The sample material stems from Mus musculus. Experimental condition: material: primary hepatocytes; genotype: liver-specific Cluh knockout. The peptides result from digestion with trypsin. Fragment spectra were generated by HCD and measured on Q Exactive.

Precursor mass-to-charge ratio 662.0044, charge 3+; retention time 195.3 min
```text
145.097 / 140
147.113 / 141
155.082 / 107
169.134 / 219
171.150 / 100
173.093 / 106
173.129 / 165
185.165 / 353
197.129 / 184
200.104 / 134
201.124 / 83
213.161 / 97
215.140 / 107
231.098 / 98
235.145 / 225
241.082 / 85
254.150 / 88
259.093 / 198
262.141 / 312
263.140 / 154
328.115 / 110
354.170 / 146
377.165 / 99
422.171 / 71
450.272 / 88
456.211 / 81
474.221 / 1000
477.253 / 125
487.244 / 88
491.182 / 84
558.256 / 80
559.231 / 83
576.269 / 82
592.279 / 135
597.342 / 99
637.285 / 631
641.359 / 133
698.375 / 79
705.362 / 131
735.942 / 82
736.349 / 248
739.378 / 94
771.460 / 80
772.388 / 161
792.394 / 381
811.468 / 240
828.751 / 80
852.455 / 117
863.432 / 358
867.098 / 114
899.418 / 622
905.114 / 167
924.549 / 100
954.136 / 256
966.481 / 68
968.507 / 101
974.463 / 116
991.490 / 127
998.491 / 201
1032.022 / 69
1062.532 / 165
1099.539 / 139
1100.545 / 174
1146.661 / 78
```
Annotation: 147.113 = y1 +K, 262.141 = y2 +D, 377.165 = y3 +D, 474.221 = y4 +P, 637.285 = y5 +Y, 736.349 = y6 +V, 899.418 = y7 +Y, 998.491 = y8 +V, 1099.539 = y9 +T, 259.093 = b2 +EE, 576.269 = b5 +IFG, 772.388 = b7 +PV, 456.211 = y4-H2O, 241.082 = b2-H2O, 354.170 = b3-H2O, 558.256 = b5-H2O, 968.507 = b9-H2O, 231.098 = a2, 155.082 = internal GP, 169.134 = internal PV-CO, 173.129 = internal TV-CO, 185.165 = internal VL-CO, 197.129 = internal PV, 201.124 = internal TV, 213.161 = internal VL, 215.140 = internal LT, 235.145 = internal VY-CO, 254.150 = internal GPV, 263.140 = internal VY, 328.115 = internal PDD, 491.182 = internal YPDD, 1100.545 = y9 isotope
Peptide: EEIFGPVLTVYVYPDDK 0.99
Modified residues: none | Molecular formula: C94H138N18O29 | Calculated monoisotopic mass: 1982.9877 Da | Backbone bonds with an ion: 12 of 16 | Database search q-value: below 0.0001 | Source protein: Delta-1-pyrroline-5-carboxylate dehydrogenase, mitochondrial (Aldh4a1, Q8CHT0) | Taxon: Mus musculus | Precursor neutral mass: 1982.991 Da
Likely interfering peptide: IGIASQALGIAQASLDC(+57.02)AVK, charge 3, m/z 662.69; its peaks: 477.253 = y4, 592.279 = y5, 641.359 = b7, 705.362 = y6, 792.394 = y7, 811.468 = b9, 863.432 = y8, 924.549 = b10, 991.490 = y9, 1062.532 = y10